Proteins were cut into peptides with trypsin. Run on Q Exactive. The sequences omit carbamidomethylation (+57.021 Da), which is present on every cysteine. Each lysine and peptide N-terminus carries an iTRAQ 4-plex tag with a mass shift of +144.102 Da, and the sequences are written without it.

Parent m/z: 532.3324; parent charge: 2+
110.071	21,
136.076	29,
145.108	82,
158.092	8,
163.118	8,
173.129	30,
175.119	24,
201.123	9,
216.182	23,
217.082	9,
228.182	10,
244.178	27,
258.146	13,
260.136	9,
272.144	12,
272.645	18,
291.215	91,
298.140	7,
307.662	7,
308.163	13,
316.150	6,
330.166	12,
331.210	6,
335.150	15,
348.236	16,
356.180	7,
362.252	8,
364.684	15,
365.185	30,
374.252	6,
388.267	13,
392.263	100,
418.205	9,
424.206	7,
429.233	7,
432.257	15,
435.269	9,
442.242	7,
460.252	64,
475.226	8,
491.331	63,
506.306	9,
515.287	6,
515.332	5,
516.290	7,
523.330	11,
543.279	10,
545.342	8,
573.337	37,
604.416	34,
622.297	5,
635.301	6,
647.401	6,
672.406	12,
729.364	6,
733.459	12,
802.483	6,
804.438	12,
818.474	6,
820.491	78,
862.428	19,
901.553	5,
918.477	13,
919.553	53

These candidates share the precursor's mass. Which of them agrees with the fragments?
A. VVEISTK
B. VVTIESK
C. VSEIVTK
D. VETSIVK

C, VSEIVTK. b and y ion matches: 5 for A, 3 for B, 11 for C and 3 for D.

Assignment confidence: firm, 99%
Assignments: 291.215 = y1 +K; 392.263 = y2 +T; 491.331 = y3 +V; 604.416 = y4 +I; 733.459 = y5 +E; 820.491 = y6 +S; 244.178 = b1 +V; 331.210 = b2 +S; 460.252 = b3 +E; 573.337 = b4 +I; 672.406 = b5 +V; 374.252 = y2-H2O; 802.483 = y6-H2O; 442.242 = b3-H2O; 216.182 = a1; 432.257 = a3; 545.342 = a4; 523.330 = parent-H2O 2+; 173.129 = int. VT-CO; 201.123 = int. VT; 217.082 = int. SE; 330.166 = int. SEI; 429.233 = int. SEIV; 145.108 = tag ion